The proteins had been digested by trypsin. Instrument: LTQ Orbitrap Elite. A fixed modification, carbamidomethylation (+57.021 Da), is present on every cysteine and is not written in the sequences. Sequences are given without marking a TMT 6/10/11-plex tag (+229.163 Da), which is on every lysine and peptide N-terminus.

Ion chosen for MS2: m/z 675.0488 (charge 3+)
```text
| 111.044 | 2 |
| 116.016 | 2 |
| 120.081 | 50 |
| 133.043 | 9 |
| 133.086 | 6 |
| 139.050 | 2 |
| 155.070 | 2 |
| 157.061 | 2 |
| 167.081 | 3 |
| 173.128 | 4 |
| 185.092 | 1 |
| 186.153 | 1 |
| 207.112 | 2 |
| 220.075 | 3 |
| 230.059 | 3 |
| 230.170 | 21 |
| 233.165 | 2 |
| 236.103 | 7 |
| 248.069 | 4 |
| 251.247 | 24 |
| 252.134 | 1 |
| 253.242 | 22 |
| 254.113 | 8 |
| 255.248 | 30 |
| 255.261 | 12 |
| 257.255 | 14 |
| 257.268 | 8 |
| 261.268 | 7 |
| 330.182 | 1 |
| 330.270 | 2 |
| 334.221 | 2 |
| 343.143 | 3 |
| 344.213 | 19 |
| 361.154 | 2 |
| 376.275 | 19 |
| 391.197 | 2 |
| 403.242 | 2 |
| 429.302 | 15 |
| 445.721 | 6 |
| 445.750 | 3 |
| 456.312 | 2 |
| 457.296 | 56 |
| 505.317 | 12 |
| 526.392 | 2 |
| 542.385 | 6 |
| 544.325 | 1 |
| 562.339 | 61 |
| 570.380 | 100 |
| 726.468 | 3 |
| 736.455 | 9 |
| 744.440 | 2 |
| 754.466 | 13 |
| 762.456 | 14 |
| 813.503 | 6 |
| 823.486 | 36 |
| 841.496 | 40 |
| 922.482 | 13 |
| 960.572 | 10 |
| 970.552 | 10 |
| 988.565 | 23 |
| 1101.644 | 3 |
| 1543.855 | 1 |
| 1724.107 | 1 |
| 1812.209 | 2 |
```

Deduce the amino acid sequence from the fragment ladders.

The precursor has m/z 675.0488 and charge 3+, which gives a neutral mass of 2022.125 Da.

In the y series, reading runs from the C-terminus and begins at water plus a proton (19.018):
y1 376.275: +357.257 = K(+229.16)
y2 505.317: +129.042 = E
y3 562.339: +57.022 = G
y5 762.456: +200.117 = a mass that would fit L/I + S, or T + V
y6 922.482: +160.026 = C(+57.02)
Subtract the last y ion from the whole peptide (MH+): 1100.65 = residues left unassigned

Starting from a proton (1.007), the b series reads from the N-terminus:
b1 344.213: +343.206 = N with the terminal +229.16
b2 457.296: +113.083 = L/I
b3 570.380: +113.084 = L/I
b5 754.466: +184.086 = a mass that would fit P + S
b6 841.496: +87.030 = S
b7 988.565: +147.069 = F
b8 1101.644: +113.079 = L/I

So far the sequence reads NLL(184.086 Da)SFLC(200.117 Da)GEK, with masses in place of the unread parts. I and L are not distinguished.

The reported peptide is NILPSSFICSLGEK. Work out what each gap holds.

PS weighs 184.085, for the gap of 184.086.
SL weighs 200.116, for the gap of 200.117.
Its calculated mass is 2022.123 Da, and the precursor gives 2022.125.

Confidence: firm, 99%
Peak assignments:
376.275  y1
505.317  y2
562.339  y3
762.456  y5
922.482  y6
344.213  b1
457.296  b2
570.380  b3
754.466  b5
841.496  b6
988.565  b7
1101.644  b8
544.325  y3-H2O
744.440  y5-H2O
736.455  b5-H2O
823.486  b6-H2O
970.552  b7-H2O
429.302  a2
542.385  a3
726.468  a5
813.503  a6
960.572  a7
167.081  int(PS-H2O)
185.092  int(PS)
220.075  int(CS-CO)
230.059  int(CS-H2O)
248.069  int(CS)
343.143  int(ICS-H2O)
361.154  int(ICS)
120.081  imm F
133.043  imm C(cam)
230.170  whole tag